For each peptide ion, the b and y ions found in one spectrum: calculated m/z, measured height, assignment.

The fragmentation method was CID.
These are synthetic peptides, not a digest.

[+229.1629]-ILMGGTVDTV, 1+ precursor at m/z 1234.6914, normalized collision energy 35
456.338 [14][b(2)] 587.379 [19][b(3)] 644.400 [11][b(4)] 701.422 [11][b(5)] 779.360 [1][y(8)] 802.469 [27][b(6)]
892.444 [4][y(9)] 901.538 [25][b(7)] 1016.565 [100][b(8)] 1117.612 [26][b(9)]

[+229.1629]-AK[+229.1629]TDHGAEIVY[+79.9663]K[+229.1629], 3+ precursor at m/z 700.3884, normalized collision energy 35
301.207 [1][b(1)] 329.736 [1][b(2)++] 359.691 [1][y(3)++] 376.276 [5][y(1)] 380.260 [1][b(3)++] 416.233 [2][y(4)++]
437.774 [100][b(4)++] 506.303 [15][b(5)++] 534.814 [10][b(6)++] 570.332 [21][b(7)++] 613.313 [8][y(8)++] 619.305 [15][y(2)]
634.854 [80][b(8)++] 658.465 [3][b(2)] 691.396 [5][b(9)++] 718.374 [26][y(3)] 721.350 [1][y(10)++] 740.930 [16][b(10)++]
831.458 [24][y(4)] 862.445 [6][b(11)++] 874.540 [13][b(4)] 899.979 [2][y(11)++] 960.500 [3][y(5)] 1011.599 [2][b(5)]
1031.538 [4][y(6)] 1088.559 [6][y(7)] 1225.618 [16][y(8)]

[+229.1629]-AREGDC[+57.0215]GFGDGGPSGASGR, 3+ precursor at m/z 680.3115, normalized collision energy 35
301.207 [1][b(1)] 316.162 [1][y(7)++] 319.172 [1][y(3)] 379.703 [31][b(5)++] 447.231 [3][y(5)] 459.719 [2][b(6)++]
488.229 [3][b(7)++] 534.263 [3][y(6)] 561.764 [6][b(8)++] 590.274 [5][b(9)++] 631.316 [8][y(7)] 647.788 [100][b(10)++]
688.337 [3][y(8)] 704.809 [9][b(12)++] 727.292 [2][y(16)++] 745.359 [54][y(9)] 758.399 [3][b(5)] 796.852 [3][b(14)++]
825.362 [5][b(15)++] 860.386 [6][y(10)] 904.397 [2][b(17)++] 917.407 [6][y(11)] 918.430 [3][b(6)] 932.908 [3][b(18)++]
975.452 [1][b(7)] 1064.476 [1][y(12)] 1121.497 [2][y(13)] 1122.520 [2][b(8)] 1281.528 [8][y(14)]

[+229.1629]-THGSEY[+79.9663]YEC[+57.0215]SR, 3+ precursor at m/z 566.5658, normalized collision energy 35
175.119 [6][y(1)] 211.594 [1][y(3)++] 234.642 [13][b(2)++] 262.151 [8][y(2)] 263.153 [12][b(3)++] 276.116 [3][y(4)++]
306.669 [18][b(4)++] 331.218 [6][b(1)] 357.647 [7][y(5)++] 371.190 [23][b(5)++] 422.182 [33][y(3)] 468.277 [44][b(2)]
479.162 [2][y(6)++] 492.705 [47][b(6)++] 525.298 [37][b(3)] 543.684 [38][y(7)++] 551.224 [100][y(4)] 574.237 [9][b(7)++]
587.200 [7][y(8)++] 612.330 [12][b(4)] 615.710 [7][y(9)++] 638.758 [15][b(8)++] 684.240 [5][y(10)++] 714.288 [48][y(5)]
718.773 [6][b(9)++] 741.373 [5][b(5)] 762.289 [12][b(10)++] 957.317 [23][y(6)] 984.403 [4][b(6)] 1086.360 [4][y(7)]
1173.392 [1][y(8)]

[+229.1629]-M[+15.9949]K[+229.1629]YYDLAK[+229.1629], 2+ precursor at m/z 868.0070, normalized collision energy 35
376.276 [18][y(1)] 377.206 [3][b(1)] 447.313 [7][y(2)] 501.279 [1][y(6)++] 560.397 [100][y(3)] 588.312 [8][b(5)++]
644.854 [2][b(6)++] 675.424 [8][y(4)] 679.908 [9][y(7)++] 680.373 [1][b(7)++] 734.464 [4][b(2)] 838.487 [7][y(5)]
897.527 [3][b(3)] 1001.551 [7][y(6)] 1060.590 [4][b(4)] 1175.617 [55][b(5)] 1288.701 [6][b(6)] 1358.808 [6][y(7)]
1359.738 [14][b(7)]

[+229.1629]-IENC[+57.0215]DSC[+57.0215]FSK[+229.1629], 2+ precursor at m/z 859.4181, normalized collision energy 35
343.254 [57][b(1)] 376.276 [50][y(1)] 463.308 [63][y(2)] 472.297 [96][b(2)] 586.340 [39][b(3)] 610.376 [57][y(3)]
746.370 [40][b(4)] 770.407 [40][y(4)] 861.397 [8][b(5)] 948.429 [19][b(6)] 972.466 [41][y(6)] 1108.460 [29][b(7)]
1132.496 [37][y(7)] 1246.539 [100][y(8)] 1255.528 [31][b(8)] 1342.561 [27][b(9)] 1375.582 [92][y(9)]

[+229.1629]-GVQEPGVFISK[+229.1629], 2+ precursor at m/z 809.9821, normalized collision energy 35
287.192 [5][b(1)] 376.276 [7][y(1)] 386.260 [11][b(2)] 463.308 [17][y(2)] 514.319 [20][b(3)] 576.392 [10][y(3)]
643.361 [70][b(4)] 723.460 [23][y(4)] 740.414 [3][b(5)] 797.435 [4][b(6)] 822.529 [3][y(5)] 879.550 [6][y(6)]
896.504 [16][b(7)] 976.603 [100][y(7)] 1043.572 [13][b(8)] 1105.646 [10][y(8)] 1156.656 [13][b(9)] 1233.704 [10][y(9)]
1243.688 [5][b(10)] 1332.772 [3][y(10)]

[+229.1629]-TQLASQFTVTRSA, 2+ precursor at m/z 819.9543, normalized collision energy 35
331.218 [11][b(1)] 333.188 [1][y(3)] 434.236 [6][y(4)] 455.243 [1][y(8)++] 459.276 [34][b(2)] 533.304 [8][y(5)]
534.278 [2][y(10)++] 572.361 [34][b(3)] 590.820 [2][y(11)++] 634.352 [24][y(6)] 643.398 [39][b(4)] 654.849 [9][y(12)++]
730.430 [19][b(5)] 731.914 [59][b(11)++] 775.430 [100][b(12)++] 781.420 [16][y(7)] 858.488 [20][b(6)] 909.479 [12][y(8)]
996.511 [39][y(9)] 1005.557 [18][b(7)] 1067.548 [48][y(10)] 1106.604 [18][b(8)] 1180.632 [22][y(11)] 1205.673 [11][b(9)]
1306.720 [6][b(10)] 1308.691 [29][y(12)] 1462.822 [2][b(11)]

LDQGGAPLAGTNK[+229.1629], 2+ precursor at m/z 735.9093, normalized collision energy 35
357.177 [2][b(3)] 376.276 [8][y(1)] 414.198 [2][b(4)] 465.285 [4][y(7)++] 471.220 [2][b(5)] 490.319 [6][y(2)]
500.803 [2][y(8)++] 542.257 [27][b(6)] 557.825 [2][y(10)++] 591.366 [5][y(3)] 621.854 [14][y(11)++] 639.310 [3][b(7)]
648.388 [29][y(4)] 679.367 [4][y(12)++] 719.425 [24][y(5)] 752.394 [7][b(8)] 823.431 [14][b(9)] 832.509 [3][y(6)]
880.452 [2][b(10)] 929.562 [100][y(7)] 981.500 [3][b(11)] 1000.599 [6][y(8)] 1057.620 [4][y(9)] 1095.543 [4][b(12)]
1114.642 [5][y(10)] 1242.700 [1][y(11)]

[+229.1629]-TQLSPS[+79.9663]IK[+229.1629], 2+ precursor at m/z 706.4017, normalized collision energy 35
331.218 [16][b(1)] 376.276 [49][y(1)] 377.209 [6][y(4)++] 459.276 [7][b(2)] 489.360 [49][y(2)] 541.296 [5][y(7)++]
572.361 [29][b(3)] 659.393 [100][b(4)] 753.411 [16][y(4)] 756.445 [13][b(5)] 840.443 [6][y(5)] 923.444 [5][b(6)]
953.527 [3][y(6)] 1036.528 [8][b(7)]

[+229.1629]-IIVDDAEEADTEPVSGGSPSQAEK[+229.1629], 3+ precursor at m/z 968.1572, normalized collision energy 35
343.254 [3][b(1)] 376.276 [20][y(1)] 444.753 [18][y(6)++] 456.338 [2][b(2)] 488.269 [4][y(7)++] 505.318 [7][y(2)]
516.780 [1][y(8)++] 545.291 [7][y(9)++] 555.407 [4][b(3)] 576.355 [14][y(3)] 588.807 [17][y(10)++] 638.341 [2][y(11)++]
670.434 [5][b(4)] 686.867 [100][y(12)++] 704.414 [6][y(4)] 751.388 [2][y(13)++] 785.461 [5][b(5)] 791.446 [7][y(5)]
801.912 [6][y(14)++] 856.498 [9][b(6)] 859.426 [5][y(15)++] 888.499 [47][y(6)] 894.944 [5][y(16)++] 959.466 [12][y(17)++]
975.531 [5][y(7)] 985.540 [10][b(7)] 1023.987 [3][y(18)++] 1032.552 [17][y(8)] 1059.505 [3][y(19)++] 1089.574 [18][y(9)]
1114.583 [12][b(8)] 1117.019 [3][y(20)++] 1176.606 [19][y(10)] 1185.620 [15][b(9)] 1224.067 [2][y(22)++] 1275.674 [1][y(11)]
1300.647 [9][b(10)] 1372.727 [31][y(12)] 1401.695 [8][b(11)] 1501.770 [1][y(13)] 1530.737 [56][b(12)] 1726.858 [10][b(14)]
1927.933 [1][b(17)]